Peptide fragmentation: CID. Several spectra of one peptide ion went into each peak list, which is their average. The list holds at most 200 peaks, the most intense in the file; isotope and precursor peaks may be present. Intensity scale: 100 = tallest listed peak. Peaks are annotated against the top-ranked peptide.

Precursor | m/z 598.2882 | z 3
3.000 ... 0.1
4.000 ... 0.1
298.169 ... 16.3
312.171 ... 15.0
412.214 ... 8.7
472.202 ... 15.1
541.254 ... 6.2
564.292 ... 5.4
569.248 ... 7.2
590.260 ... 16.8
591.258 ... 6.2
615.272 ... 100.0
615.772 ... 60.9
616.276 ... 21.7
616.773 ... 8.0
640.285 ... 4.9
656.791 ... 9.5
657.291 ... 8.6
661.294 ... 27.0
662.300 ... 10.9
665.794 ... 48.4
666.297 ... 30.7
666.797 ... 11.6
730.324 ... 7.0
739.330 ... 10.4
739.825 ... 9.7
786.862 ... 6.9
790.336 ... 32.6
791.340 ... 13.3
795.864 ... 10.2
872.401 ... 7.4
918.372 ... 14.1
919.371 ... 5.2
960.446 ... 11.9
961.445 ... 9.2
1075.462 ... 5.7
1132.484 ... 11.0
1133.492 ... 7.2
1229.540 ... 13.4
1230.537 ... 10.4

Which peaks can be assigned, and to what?
298.17 b3-H2O; 312.17 y2; 472.20 y8-NH3²⁺; 564.29 b5; 569.25 internal PGDGLE; 590.26 y4; 591.26 y4 M+1; 615.27 y11²⁺; 615.77 y11²⁺ M+1; 616.28 y11²⁺ M+2; 616.77 y11²⁺ M+3; 656.79 y12-H2O²⁺; 657.29 y12-H2O²⁺ M+1; 661.29 y5; 662.30 y5 M+1; 665.79 y12²⁺; 666.30 y12²⁺ M+1; 666.80 y12²⁺ M+2; 730.32 y13-H2O²⁺; 739.33 y13²⁺; 739.83 y13²⁺ M+1; 786.86 y14-H2O²⁺; 790.34 y6; 791.34 y6 M+1; 795.86 y14²⁺; 872.40 b9-H2O; 960.45 y8; 961.45 y8 M+1; 1075.46 y9; 1132.48 y10; 1133.49 y10 M+1; 1229.54 y11; 1230.54 y11 M+1

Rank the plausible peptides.
TTLFTPGDGLEAYDHR, 99%

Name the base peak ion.
The identity of the m/z 615.272 peak is y11²⁺: the last 11 residues (PGDGLEAYDHR), charge 2+.